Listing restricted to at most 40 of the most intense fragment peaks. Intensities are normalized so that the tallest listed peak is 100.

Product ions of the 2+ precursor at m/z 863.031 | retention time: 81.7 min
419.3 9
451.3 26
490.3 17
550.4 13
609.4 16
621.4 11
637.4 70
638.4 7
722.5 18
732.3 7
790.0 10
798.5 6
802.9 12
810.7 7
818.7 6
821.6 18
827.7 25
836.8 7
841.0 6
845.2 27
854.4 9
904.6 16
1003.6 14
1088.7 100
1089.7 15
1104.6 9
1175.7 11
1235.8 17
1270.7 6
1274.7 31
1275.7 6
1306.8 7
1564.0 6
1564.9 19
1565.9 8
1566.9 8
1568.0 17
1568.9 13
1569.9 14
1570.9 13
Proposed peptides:
1. [+304.2071]-NAFPGIVTAVK[+304.2071]	firm
Mods: a TMTpro tag on the N-terminus and a TMTpro tag on K11 | Elemental formula: C68[13C]14H135N15[15N]4O20 | Theoretical neutral mass: 1724.0482 Da | Intensity explained: 66% | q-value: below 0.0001 | Precursor neutral mass: 1724.047 Da
Peaks accounted for:
mz,ion
451.3,y1
550.4,y2
621.4,y3
722.5,y4
821.6,y5
1088.7,y8
1235.8,y9
1306.8,y10
419.3,b1
490.3,b2
637.4,b3
904.6,b6
1003.6,b7
1104.6,b8
1175.7,b9
1274.7,b10
609.4,a3
638.4,b3 13C
1089.7,y8 13C
1275.7,b10 13C

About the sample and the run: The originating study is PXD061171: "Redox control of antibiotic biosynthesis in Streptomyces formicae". organism=Streptomyces formicae. Experimental condition: material: whole-cell biomass; medium: SFM agar; time: 5 days growth. Enzymatic digestion was performed using trypsin. Spectra from Orbitrap Eclipse, fragmentation method CID. The fragment scans are low resolution (about ±0.5 m/z).